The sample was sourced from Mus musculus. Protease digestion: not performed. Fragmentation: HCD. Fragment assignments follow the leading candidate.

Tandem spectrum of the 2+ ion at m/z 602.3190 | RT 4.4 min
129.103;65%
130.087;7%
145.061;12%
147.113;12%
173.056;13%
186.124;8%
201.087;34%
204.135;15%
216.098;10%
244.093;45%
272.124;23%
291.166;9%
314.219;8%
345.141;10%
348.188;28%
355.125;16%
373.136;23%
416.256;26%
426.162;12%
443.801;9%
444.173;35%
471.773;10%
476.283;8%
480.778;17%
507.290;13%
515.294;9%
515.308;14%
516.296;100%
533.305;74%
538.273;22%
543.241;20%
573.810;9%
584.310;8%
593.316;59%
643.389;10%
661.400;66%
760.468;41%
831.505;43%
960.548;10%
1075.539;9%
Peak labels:
- 129.103: y1-18
- 130.087: y1-17
- 145.061: a2
- 147.113: y1
- 173.056: b2
- 186.124: y2-18
- 201.087: int(AE)
- 204.135: y2
- 216.098: a3
- 244.093: b3
- 272.124: int(AEA)
- 291.166: y3
- 314.219: int(KGK)
- 345.141: a4
- 348.188: y4
- 355.125: b4-18
- 373.136: b4
- 416.256: y9^2
- 426.162: b5-18
- 444.173: b5
- 471.773: y10-18^2
- 476.283: y5
- 480.778: y10^2
- 507.290: y11-18^2
- 515.294: y6-18
- 516.296: y11^2
- 533.305: y6
- 543.241: b6
- 573.810: y12^2
- 593.316: p-18^2
- 643.389: y7-18
- 661.400: y7
- 760.468: y8
- 831.505: y9
- 960.548: y10
Proposed peptide: GDAEAVKGKGSGK
Match confidence: 0.99
Other possibilities: none
Mods: none | Formula: C49H86N16O19 | Calculated monoisotopic mass: 1202.6255 Da | Error: -1.7 ppm | Cleavages seen: 12 of 12 | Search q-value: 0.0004 | Protein match: Legumain (Lgmn, O89017) | Position in protein: 121-133 | Neutral mass: 1202.623 Da